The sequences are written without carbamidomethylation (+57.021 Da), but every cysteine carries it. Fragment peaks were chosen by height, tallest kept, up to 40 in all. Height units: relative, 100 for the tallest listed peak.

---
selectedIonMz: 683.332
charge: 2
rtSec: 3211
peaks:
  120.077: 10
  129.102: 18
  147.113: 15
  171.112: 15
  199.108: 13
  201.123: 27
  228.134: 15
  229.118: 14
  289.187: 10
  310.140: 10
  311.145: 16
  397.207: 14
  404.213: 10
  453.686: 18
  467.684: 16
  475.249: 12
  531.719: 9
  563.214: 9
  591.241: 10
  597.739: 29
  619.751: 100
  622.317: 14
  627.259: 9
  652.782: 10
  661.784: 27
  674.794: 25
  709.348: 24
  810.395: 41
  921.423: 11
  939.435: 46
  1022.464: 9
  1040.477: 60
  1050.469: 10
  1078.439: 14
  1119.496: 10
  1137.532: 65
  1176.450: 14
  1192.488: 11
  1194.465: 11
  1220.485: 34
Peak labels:
m/z 147.113: y1 +K
m/z 289.187: y3 +AA
m/z 404.213: y4 +D
m/z 475.249: y5 +A
m/z 622.317: y6 +F
m/z 709.348: y7 +S
m/z 810.395: y8 +T
m/z 939.435: y9 +E
m/z 1040.477: y10 +T
m/z 1137.532: y11 +P
m/z 229.118: b2 +VE
m/z 129.102: y1-18
m/z 921.423: y9-18
m/z 1022.464: y10-18
m/z 201.123: a2
m/z 171.112: internal PT-28
m/z 199.108: internal PT
Proposed peptides:
1. VEPTETSFADAAK	high, 99%
PTMs: none
Chemical formula: C59H92N14O23
Intensity explained: 48%
Bond coverage: 10 of 12
Precursor neutral mass: 1364.649 Da

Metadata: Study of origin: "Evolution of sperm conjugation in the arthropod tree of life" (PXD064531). Recorded for this sample: organism: Cuerna striata; material: spermatostyles (pooled from several males); extract: SDS-PAGE gel slice, in-gel tryptic digest; fraction: gel slice 3. Proteolytic enzyme: trypsin. Run on Orbitrap Fusion Lumos.